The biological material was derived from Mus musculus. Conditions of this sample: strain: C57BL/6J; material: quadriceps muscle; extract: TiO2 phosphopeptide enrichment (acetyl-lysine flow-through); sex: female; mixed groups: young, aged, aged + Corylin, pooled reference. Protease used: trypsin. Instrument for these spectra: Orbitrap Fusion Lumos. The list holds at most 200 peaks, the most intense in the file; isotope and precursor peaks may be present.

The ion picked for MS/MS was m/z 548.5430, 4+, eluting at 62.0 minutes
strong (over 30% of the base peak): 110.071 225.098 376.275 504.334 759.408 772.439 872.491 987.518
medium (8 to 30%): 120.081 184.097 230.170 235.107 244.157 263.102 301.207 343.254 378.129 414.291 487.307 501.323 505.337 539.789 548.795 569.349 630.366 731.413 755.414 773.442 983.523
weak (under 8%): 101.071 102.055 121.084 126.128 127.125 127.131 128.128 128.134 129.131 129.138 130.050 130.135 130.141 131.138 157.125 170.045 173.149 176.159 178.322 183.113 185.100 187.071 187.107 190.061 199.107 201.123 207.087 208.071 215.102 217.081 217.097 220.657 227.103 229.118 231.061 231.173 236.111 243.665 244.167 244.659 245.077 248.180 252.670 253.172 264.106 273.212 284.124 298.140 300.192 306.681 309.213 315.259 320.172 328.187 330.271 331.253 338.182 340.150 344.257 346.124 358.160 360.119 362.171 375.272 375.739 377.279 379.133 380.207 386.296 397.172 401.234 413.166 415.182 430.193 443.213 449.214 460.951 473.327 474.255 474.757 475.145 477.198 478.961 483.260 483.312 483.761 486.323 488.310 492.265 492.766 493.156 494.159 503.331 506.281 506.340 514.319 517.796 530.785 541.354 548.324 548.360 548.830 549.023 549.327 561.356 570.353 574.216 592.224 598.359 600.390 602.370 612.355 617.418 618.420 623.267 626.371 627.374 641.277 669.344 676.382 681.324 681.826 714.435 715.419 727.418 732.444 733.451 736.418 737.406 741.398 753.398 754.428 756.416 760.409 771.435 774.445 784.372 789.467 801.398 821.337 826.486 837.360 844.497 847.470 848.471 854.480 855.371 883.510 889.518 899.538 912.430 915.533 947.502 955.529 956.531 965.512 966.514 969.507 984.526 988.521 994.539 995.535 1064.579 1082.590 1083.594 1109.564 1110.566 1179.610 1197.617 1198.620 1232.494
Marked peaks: 376.275 y1 +K(tmt), 504.334 y2 +Q, 252.670 y2++, 617.418 y3 +I, 309.213 y3++, 732.444 y4 +D, 847.470 y5 +D, 994.539 y6 +F, 1109.564 y7 +D, 343.254 b1 +(tmt)-I, 569.349 b3 +PE, 626.371 b4 +G, 755.414 b5 +E, 983.523 b6 +K(succ), 492.265 b6++, 1082.590 b7 +V, 1197.617 b8 +D, 486.323 y2-H2O, 487.307 y2-NH3, 244.157 y2-NH3++, 600.390 y3-NH3, 714.435 y4-H2O, 715.419 y4-NH3, 737.406 b5-H2O, 965.512 b6-H2O, 483.260 b6-H2O++, 1064.579 b7-H2O, 1179.610 b8-H2O, 315.259 a1, 541.354 a3, 727.418 a5, 955.529 a6, 284.124 PEG internal, 362.171 VDF internal, 378.129 DFD internal, 397.172 GEK(succ)-H2O internal, 413.166 PEGE internal, 415.182 GEK(succ) internal, 443.213 K(succ)VD internal, 477.198 VDFD internal, 493.156 DFDD internal, 641.277 PEGEK(succ) internal, 101.071 imm. Q, 102.055 imm. E, 120.081 imm. F, 230.170 tag ion, 126.128 reporter ion, 127.125 reporter ion, 127.131 reporter ion, 128.128 reporter ion, 128.134 reporter ion, 129.131 reporter ion, 129.138 reporter ion, 130.135 reporter ion, 130.141 reporter ion, 131.138 reporter ion, 121.084 imm. F isotope, 231.173 tag ion isotope, 244.659 y2-NH3++ isotope, 253.172 y2++ isotope, 344.257 b1 isotope, 377.279 y1 isotope, 379.133 DFD internal isotope, 483.761 b6-H2O++ isotope, 488.310 y2-NH3 isotope, 492.766 b6++ isotope, 494.159 DFDD internal isotope, 505.337 y2 isotope, 506.340 y2 2nd isotope, 570.353 b3 isotope, 618.420 y3 isotope, 627.374 b4 isotope, 733.451 y4 isotope, 756.416 b5 isotope, 848.471 y5 isotope, 956.531 a6 isotope, 966.514 b6-H2O isotope, 984.526 b6 isotope, 995.535 y6 isotope, 1083.594 b7 isotope, 1110.566 y7 isotope, 1198.620 b8 isotope
Best match: (tmt)-IPEGEK(succ)VDFDDIQK(tmt)
Confidence in the match: highly likely
Competing matches: n/a
Molecular formula: C92[13C]8H157N19[15N]2O33
Calculated monoisotopic mass: 2190.1462 Da
Bond coverage: 12 of 13
Neutral mass: 2190.143 Da
Order not shown by the fragments: P2-E3